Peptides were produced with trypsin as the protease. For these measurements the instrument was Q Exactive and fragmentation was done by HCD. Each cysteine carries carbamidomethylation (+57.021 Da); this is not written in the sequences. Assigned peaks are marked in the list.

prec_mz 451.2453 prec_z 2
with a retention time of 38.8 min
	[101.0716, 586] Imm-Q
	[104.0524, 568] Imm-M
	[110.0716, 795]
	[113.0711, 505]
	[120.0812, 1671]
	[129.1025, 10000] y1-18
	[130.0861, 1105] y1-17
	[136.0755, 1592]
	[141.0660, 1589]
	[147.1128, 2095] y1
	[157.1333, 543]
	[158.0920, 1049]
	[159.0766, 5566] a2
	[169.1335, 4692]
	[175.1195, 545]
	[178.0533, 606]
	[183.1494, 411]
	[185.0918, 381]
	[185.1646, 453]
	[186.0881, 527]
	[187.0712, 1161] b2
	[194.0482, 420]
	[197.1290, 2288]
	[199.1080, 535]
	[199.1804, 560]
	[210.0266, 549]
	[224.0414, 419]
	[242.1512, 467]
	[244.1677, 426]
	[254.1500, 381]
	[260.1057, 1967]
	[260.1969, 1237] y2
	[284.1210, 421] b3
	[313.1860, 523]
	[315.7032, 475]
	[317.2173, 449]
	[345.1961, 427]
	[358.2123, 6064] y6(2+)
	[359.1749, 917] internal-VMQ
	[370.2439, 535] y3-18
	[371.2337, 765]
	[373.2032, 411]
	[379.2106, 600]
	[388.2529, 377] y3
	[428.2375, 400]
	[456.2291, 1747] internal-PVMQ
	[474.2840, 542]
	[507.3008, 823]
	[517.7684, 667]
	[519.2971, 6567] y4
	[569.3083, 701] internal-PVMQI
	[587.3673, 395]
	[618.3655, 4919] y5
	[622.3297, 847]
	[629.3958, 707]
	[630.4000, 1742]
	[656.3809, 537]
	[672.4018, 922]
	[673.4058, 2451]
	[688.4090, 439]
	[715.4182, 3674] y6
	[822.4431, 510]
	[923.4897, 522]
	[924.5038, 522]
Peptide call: DAPVMQIK (0.99)
Error: +2.4 ppm | Share of listed intensity explained: 55% | Bonds covered: 6 of 7 | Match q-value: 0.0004 | Observed mass: 900.476 Da | Residues whose order the peaks leave open: D1-A2